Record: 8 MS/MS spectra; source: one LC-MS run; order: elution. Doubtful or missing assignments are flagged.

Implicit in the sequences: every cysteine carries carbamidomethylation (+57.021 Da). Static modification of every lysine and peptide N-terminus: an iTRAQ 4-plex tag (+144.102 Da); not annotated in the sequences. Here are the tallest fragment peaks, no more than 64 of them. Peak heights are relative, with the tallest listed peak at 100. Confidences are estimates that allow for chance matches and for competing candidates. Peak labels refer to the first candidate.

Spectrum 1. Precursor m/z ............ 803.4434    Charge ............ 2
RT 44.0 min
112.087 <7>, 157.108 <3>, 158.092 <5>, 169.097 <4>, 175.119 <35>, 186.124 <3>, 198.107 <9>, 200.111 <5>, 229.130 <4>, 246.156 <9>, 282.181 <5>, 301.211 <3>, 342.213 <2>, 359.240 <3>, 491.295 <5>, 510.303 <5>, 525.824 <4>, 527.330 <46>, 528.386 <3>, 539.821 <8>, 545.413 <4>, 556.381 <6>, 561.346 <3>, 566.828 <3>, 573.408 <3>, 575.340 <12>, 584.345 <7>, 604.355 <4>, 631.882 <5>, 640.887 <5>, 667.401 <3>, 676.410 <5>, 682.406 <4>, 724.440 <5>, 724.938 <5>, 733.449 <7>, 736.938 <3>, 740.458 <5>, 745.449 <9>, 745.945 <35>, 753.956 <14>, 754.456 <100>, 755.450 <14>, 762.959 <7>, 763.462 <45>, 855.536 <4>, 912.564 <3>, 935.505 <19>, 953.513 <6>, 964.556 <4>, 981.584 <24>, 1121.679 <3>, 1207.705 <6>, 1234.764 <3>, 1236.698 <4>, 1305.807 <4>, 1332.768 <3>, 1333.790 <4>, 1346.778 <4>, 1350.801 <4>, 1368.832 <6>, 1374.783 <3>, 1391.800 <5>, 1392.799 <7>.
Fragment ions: y1+ +R 175.119; y2+ +A 246.156; y3+ +L 359.240; y5+ +PA 527.330; b1+ +R 301.211; b2+ +K 573.408; b6+ 855.536; b7+ +G 912.564; y1-H2O+ 157.108; y1-NH3+ 158.092; y2-NH3+ 229.130; y3-NH3+ 342.213; y5-NH3+ 510.303; y11-H3PO4+ 935.505; y12-H3PO4+ 1207.705; y12-H3PO4++ 604.355; b2-NH3+ 556.381; b8-H3PO4+ 981.584; b8-H3PO4++ 491.295; b9-H3PO4++ 539.821; b10-H3PO4++ 575.340; b11-H3PO4++ 631.882; b12-H3PO4+ 1333.790; b12-H3PO4++ 667.401; a2+ 545.413; precursor-H3PO4++ 754.456; int(PA) 169.097; int(PAL) 282.181; imm R-NH3 112.087
Matches:
- RKPGAGGS[Phospho]PALAR, 0.99
Calculated monoisotopic mass: 1604.8756 Da
Protein match: MAP7 domain-containing protein 1 (Map7d1, A2AJI0)

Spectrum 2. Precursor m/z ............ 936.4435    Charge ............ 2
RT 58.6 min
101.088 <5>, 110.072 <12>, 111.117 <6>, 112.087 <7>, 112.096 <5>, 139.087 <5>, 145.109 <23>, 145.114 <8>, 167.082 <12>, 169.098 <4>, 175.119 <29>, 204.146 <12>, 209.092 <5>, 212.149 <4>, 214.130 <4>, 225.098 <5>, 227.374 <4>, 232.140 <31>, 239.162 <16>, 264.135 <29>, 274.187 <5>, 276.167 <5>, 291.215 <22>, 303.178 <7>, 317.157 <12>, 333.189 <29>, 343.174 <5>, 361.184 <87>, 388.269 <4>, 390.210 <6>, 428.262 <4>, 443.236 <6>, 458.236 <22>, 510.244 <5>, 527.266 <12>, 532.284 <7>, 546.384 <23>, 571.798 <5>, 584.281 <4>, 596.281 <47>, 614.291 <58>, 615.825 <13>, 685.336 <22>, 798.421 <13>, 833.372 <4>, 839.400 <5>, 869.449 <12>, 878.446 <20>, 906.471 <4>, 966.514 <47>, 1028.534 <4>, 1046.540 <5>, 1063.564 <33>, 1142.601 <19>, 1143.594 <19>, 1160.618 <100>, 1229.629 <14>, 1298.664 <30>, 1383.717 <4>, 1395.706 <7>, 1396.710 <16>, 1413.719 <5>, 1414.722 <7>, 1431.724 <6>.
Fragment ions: y1+ +R 175.119; y2+ +Q 303.178; y3+ +S 390.210; y4+ +H 527.266; y5+ +S 614.291; y6+ +A 685.336; y7+ +I 798.421; y8+ +A 869.449; y9+ +P 966.514; y10+ +P 1063.564; y10++ 532.284; y11+ +P 1160.618; b1+ +S 232.140; b2+ +E 361.184; b3+ +P 458.236; y4-NH3+ 510.244; y5-H2O+ 596.281; y10-NH3+ 1046.540; y11-H2O+ 1142.601; y11-NH3+ 1143.594; y11-H2O++ 571.798; y12-H3PO4+ 1229.629; y14-H3PO4+ 1413.719; b2-H2O+ 343.174; a1+ 204.146; a2+ 333.189; int(PA) 169.098; int(SH) 225.098; imm H 110.072; imm R-NH3 112.087; whole tag 145.109; y14-H3PO4+ isotope 1414.722
Matches:
- SEPSS[Phospho]PPPAIASHSQR, 0.90
- SEPS[Phospho]SPPPAIASHSQR, 0.10
Localization is not certain.
Calculated monoisotopic mass: 1870.8696 Da
Protein match: Transcription factor SOX-3 (Sox3, P53784)

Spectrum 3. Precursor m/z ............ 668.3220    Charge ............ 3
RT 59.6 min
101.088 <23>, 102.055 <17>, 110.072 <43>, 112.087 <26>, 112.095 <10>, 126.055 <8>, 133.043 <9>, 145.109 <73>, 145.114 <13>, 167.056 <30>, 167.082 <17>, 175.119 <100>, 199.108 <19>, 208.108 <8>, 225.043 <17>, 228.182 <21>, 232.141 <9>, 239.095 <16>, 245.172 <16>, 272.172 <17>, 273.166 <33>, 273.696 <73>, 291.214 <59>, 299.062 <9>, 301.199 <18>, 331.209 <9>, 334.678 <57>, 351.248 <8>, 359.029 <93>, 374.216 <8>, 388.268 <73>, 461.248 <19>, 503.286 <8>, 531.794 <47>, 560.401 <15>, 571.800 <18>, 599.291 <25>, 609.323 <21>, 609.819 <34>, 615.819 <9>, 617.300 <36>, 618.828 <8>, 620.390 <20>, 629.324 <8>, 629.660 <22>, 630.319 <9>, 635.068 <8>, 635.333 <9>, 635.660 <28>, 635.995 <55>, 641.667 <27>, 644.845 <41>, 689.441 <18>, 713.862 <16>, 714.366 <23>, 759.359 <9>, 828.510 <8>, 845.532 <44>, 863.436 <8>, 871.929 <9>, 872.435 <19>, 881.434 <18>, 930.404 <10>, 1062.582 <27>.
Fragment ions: y1+ +R 175.119; y3+ +IK 560.401; y4+ +E 689.441; y6+ +GV 845.532; y7++ +C 503.286; y8+ +G 1062.582; y8++ 531.794; y10++ +PE 644.845; b1+ +Q 273.166; b2+ +T 374.216; b3+ +S 461.248; y6-NH3+ 828.510; b5-H3PO4+ 617.300; a1+ 245.172; precursor-H3PO4+++ 635.660; imm E 102.055; imm R-NH3 112.087; imm C(cam) 133.043; whole tag 145.109; precursor-H3PO4+++ isotope 635.995
Matches:
- QTSSS[Phospho]PEGCGVEIKR, 0.70
- QTSS[Phospho]SPEGCGVEIKR, 0.25
Localization is not certain.
Protein match: DNA repair endonuclease XPF (Ercc4, Q9QZD4)

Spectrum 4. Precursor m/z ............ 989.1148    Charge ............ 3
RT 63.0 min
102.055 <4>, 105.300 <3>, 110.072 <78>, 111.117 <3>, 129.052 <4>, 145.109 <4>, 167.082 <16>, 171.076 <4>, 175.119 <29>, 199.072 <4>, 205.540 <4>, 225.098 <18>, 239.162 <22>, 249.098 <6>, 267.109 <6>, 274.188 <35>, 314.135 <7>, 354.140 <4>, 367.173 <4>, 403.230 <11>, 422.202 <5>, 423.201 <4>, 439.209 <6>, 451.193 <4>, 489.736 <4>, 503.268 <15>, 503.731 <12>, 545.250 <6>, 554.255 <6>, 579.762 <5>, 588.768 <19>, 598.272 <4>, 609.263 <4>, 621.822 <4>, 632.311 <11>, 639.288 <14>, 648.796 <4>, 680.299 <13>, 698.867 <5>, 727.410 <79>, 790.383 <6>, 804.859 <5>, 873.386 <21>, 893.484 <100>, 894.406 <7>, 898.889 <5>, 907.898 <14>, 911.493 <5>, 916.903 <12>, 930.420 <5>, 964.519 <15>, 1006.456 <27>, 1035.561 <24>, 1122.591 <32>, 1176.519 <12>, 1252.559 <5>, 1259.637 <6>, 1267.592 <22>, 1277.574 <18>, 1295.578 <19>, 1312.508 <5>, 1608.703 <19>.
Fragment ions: y1+ +R 175.119; y2+ +V 274.188; y3+ +E 403.230; y6+ +PQV 727.410; y7+ +S[Phospho] 894.406; b3+ +SRD 503.268; b4+ +E 632.311; b6+ +SA 790.383; b7++ +S 439.209; b8+ +E 1006.456; b8++ 503.731; b9++ +T 554.255; b11+ +ST 1295.578; b14+ +PSE 1608.703; b14++ 804.859; b15++ +H 873.386; b16++ +S 916.903; y8-H3PO4+ 893.484; y9-H3PO4+ 964.519; y10-H3PO4+ 1035.561; y11-H3PO4+ 1122.591; y12-H3PO4+ 1259.637; b9-H2O++ 545.250; b10-H2O+ 1176.519; b10-H2O++ 588.768; b11-H2O+ 1277.574; b11-H2O++ 639.288; b16-H2O++ 907.898; a11+ 1267.592; int(HS) 225.098; int(EH-H2O) 249.098; int(EH) 267.109; int(PSE) 314.135; int(SEH) 354.140; int(HSAA) 367.173; int(PSEH) 451.193; int(PSEHSA) 609.263; imm E 102.055; imm H 110.072; whole tag 145.109
Matches:
- SRDESASETSTPSEHSAAPS[Phospho]PQVEVR, 0.99
Calculated monoisotopic mass: 2964.3220 Da
Protein match: Unconventional myosin-XVIIIa (Myo18a, Q9JMH9)

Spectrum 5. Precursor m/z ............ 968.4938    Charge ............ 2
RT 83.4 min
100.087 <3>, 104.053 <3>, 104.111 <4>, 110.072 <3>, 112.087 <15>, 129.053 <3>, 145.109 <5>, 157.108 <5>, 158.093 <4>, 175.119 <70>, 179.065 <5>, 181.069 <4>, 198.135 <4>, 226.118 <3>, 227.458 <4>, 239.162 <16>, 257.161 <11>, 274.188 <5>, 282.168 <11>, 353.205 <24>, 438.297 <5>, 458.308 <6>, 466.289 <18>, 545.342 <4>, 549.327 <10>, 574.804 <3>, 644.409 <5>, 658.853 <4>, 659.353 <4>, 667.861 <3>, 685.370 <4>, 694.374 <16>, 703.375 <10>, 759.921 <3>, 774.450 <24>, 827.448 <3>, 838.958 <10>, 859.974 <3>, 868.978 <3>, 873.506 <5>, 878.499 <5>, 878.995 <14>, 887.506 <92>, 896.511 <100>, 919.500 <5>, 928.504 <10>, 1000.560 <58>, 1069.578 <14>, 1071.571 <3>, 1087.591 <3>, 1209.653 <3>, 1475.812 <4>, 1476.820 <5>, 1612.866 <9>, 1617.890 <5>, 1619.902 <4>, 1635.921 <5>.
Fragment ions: y1+ +R 175.119; y2+ +V 274.188; y4+ +AI 458.308; y5+ +S 545.342; y6+ +V 644.409; y9+ +PQM 1000.560; b1+ +H 282.168; b2+ +A 353.205; b3+ +I 466.289; y1-H2O+ 157.108; y1-NH3+ 158.093; y2-NH3+ 257.161; y10-H3PO4+ 1069.578; b4-CH4SO+ 549.327; a3+ 438.297; precursor-H3PO4++ 919.500; imm M 104.053; imm H 110.072; imm R-NH3 112.087; whole tag 145.109
Matches:
- HAIM[Oxidation]RS[Phospho]PQMVSAIVR, 0.95
Calculated monoisotopic mass: 1934.9706 Da
Protein match: Catenin beta-1 (Ctnnb1, Q02248)

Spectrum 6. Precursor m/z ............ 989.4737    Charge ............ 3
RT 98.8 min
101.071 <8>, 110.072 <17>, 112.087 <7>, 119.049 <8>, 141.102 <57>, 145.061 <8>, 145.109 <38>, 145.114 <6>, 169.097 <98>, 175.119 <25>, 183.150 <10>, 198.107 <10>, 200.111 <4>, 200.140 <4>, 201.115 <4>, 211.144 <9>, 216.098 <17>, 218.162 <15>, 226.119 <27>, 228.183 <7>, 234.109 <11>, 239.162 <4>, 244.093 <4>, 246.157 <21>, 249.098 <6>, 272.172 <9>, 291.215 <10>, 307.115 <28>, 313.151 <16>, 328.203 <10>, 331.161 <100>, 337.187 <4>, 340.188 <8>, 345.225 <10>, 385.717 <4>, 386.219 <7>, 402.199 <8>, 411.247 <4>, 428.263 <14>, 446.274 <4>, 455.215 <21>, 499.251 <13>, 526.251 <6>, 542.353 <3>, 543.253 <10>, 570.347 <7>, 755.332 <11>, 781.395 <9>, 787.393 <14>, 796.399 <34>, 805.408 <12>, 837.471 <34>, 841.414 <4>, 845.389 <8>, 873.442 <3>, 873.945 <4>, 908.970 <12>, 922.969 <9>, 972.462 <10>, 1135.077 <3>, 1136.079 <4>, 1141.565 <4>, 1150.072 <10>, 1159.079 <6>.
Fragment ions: y3+ +AGS 234.109; y4+ +P 331.161; y5+ +A 402.199; y6+ +P 499.251; b4+ 570.347; b14++ 845.389; y2-H2O+ 145.061; y3-H2O+ 216.098; y4-H2O+ 313.151; b7-H3PO4+ 837.471; b14-H3PO4++ 796.399; b16-H3PO4++ 873.442; b17-H3PO4++ 922.969; b21-H3PO4++ 1150.072; a4+ 542.353; int(PAG) 226.119; int(APAP) 337.187; int(PLE) 340.188; int(PLED) 455.215; int(PLEDA) 526.251; int(PDSSR) 543.253; imm R-NH3 112.087; whole tag 145.109; b16-H3PO4++ isotope 873.945
Matches:
- RPTAPST[Phospho]PDSSRPDPGVPLEDAPAPAGS, 0.45
- RPTAPS[Phospho]TPDSSRPDPGVPLEDAPAPAGS, 0.20
- RPTAPSTPDS[Phospho]SRPDPGVPLEDAPAPAGS, 0.10
- RPTAPSTPDSS[Phospho]RPDPGVPLEDAPAPAGS, 0.10
Localization is not certain.
Protein match: Membralin (Tmem259, Q8CIV2)

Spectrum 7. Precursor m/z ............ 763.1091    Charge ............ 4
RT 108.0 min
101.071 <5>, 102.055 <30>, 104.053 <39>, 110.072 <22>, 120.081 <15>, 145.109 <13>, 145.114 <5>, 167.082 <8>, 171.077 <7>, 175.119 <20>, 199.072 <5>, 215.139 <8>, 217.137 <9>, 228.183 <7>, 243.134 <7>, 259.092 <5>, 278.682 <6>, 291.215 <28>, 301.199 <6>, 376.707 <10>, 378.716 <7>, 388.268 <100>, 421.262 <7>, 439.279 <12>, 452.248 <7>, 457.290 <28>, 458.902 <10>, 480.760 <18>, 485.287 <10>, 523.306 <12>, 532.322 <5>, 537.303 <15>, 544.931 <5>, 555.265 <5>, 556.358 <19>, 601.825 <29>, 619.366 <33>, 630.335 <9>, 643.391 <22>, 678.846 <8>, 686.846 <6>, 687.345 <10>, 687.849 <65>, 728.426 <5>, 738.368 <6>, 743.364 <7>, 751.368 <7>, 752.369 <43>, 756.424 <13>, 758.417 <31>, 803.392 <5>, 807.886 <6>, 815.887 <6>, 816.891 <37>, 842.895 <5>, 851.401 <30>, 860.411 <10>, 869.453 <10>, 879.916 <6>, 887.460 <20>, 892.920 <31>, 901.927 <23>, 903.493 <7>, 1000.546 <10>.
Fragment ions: y1+ +K 291.215; y2+ +P 388.268; y3+ +S[Phospho] 555.265; b3+ +SKD 619.366; b4+ +H 756.424; b4++ 378.716; b5+ +F 903.493; b5++ 452.248; b6++ +G 480.760; b7++ +L 537.303; b8++ +E 601.825; b9++ +G 630.335; b10++ +D 687.849; b10+++ 458.902; b11++ +E 752.369; b12++ +E 816.891; b12+++ 544.931; b13++ +S 860.411; y3-H3PO4+ 457.290; y4-H3PO4+ 556.358; y4-H3PO4++ 278.682; y5-H3PO4+ 643.391; y6-H3PO4+ 758.417; y7-H3PO4+ 887.460; y8-H3PO4+ 1000.546; b10-H2O++ 678.846; b11-H2O++ 743.364; b12-H2O++ 807.886; b13-H2O++ 851.401; b14-H2O++ 901.927; a4+ 728.426; int(LE-CO) 215.139; int(LE) 243.134; int(EE) 259.092; imm E 102.055; imm M 104.053; imm H 110.072; imm F 120.081; whole tag 145.109
Matches:
- SKDHFGLEGDEESTMLEDSVS[Phospho]PK, 0.99
Calculated monoisotopic mass: 3048.4000 Da
Protein match: Talin-1 (Tln1, P26039)

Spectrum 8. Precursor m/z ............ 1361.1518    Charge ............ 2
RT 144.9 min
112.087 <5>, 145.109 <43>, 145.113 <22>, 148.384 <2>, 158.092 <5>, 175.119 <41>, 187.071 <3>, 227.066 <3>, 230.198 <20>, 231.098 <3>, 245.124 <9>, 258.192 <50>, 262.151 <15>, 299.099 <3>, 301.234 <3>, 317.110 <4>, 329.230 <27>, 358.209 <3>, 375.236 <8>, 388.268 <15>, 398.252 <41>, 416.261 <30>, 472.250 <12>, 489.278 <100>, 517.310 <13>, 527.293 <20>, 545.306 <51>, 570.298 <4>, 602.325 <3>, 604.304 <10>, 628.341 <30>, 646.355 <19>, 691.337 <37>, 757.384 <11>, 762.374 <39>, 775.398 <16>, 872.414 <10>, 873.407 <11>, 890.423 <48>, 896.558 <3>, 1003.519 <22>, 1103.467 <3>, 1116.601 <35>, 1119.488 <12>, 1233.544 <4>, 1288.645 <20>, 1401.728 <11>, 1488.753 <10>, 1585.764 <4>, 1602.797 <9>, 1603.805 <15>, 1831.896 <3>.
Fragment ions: y1+ +R 175.119; y2+ +S 262.151; y3+ +L 375.236; y4+ +N 489.278; y5+ +D 604.304; y6+ +S 691.337; y7+ +A 762.374; y9+ +LQ 1003.519; y10+ +I 1116.601; y12+ +GD 1288.645; y13+ +L 1401.728; y14+ +S 1488.753; y15+ +N 1602.797; b1+ +L 258.192; b2+ +A 329.230; b3+ +S 416.261; b4+ +E 545.306; b5+ +T 646.355; b6+ +E 775.398; b7+ +D 890.423; b9+ +ND 1119.488; b10+ +N 1233.544; b16+ 1831.896; y1-NH3+ 158.092; y2-NH3+ 245.124; y3-NH3+ 358.209; y4-NH3+ 472.250; y8-NH3+ 873.407; y15-NH3+ 1585.764; b3-H2O+ 398.252; b4-H2O+ 527.293; b5-H2O+ 628.341; b6-H2O+ 757.384; b7-H2O+ 872.414; a1+ 230.198; a2+ 301.234; a3+ 388.268; a4+ 517.310; int(ET) 231.098; int(DNS-H2O) 299.099; int(DNS) 317.110; imm R-NH3 112.087; whole tag 145.109; y15+ isotope 1603.805
Matches:
- LASETEDNDNSLGDILQASDNLSR, 0.99
Calculated monoisotopic mass: 2720.2859 Da
Protein match: ADP-ribosylation factor-binding protein GGA3 (Gga3, Q8BMI3)

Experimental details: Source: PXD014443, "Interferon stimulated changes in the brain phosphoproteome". Organism: Mus musculus. The sample: material: primary astrocytes; extract: singly phosphorylated peptides; fraction: 2. Digest: trypsin. Instrument: Q Exactive.